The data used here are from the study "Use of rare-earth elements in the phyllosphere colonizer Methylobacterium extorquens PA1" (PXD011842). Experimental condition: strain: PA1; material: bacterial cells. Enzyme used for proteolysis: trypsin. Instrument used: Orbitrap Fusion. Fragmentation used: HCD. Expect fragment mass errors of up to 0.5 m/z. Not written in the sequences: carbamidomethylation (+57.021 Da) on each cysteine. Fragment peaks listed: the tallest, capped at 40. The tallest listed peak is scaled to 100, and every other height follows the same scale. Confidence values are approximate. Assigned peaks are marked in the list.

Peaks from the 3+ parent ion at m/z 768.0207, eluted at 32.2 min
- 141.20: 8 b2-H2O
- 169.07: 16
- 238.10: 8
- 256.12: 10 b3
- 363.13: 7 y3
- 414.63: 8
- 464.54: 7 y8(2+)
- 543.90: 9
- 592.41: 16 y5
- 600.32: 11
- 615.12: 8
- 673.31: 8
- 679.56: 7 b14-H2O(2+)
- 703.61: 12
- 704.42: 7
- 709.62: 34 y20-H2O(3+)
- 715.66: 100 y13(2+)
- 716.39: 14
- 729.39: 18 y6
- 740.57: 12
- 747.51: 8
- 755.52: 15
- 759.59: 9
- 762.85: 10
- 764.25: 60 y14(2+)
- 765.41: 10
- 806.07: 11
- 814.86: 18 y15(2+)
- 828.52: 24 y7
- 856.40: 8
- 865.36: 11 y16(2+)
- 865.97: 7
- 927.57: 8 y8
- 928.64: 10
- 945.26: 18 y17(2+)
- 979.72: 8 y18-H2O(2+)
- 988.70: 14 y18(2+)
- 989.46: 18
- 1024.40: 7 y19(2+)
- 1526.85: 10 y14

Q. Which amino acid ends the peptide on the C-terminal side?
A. K, that is, lysine.

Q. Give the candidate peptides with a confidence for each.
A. GTPASCTTPAENGMVVHTQTDK (prob. 99%)

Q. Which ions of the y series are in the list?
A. y3, y5, y6, y7, y8, y13, y14, y15, y16, y17, y18 and y19.

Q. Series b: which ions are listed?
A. b3.